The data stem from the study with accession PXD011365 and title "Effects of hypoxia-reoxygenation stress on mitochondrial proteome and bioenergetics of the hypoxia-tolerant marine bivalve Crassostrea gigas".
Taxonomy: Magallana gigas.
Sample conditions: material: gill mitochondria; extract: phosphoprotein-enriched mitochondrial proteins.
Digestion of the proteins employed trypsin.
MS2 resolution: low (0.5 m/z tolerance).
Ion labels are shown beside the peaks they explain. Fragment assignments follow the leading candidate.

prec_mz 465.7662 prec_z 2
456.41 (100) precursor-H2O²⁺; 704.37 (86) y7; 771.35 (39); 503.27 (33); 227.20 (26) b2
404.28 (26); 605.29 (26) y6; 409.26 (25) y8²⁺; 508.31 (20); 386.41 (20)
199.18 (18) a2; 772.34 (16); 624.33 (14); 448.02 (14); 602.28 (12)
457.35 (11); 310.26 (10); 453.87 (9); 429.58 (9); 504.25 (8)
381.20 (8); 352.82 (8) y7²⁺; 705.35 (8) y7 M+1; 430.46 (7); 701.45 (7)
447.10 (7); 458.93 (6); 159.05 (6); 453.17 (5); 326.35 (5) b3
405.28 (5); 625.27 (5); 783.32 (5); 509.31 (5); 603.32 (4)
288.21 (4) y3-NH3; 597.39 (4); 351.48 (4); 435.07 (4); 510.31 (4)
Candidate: LLVGQDTGK
Match probability: 90%
Modifications: none
Theoretical neutral mass: 929.5182 Da
Explained intensity: 48%
Bonds covered: 3 of 8
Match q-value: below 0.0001
Precursor neutral mass: 929.518 Da
Residues the ladder does not order: G4-K9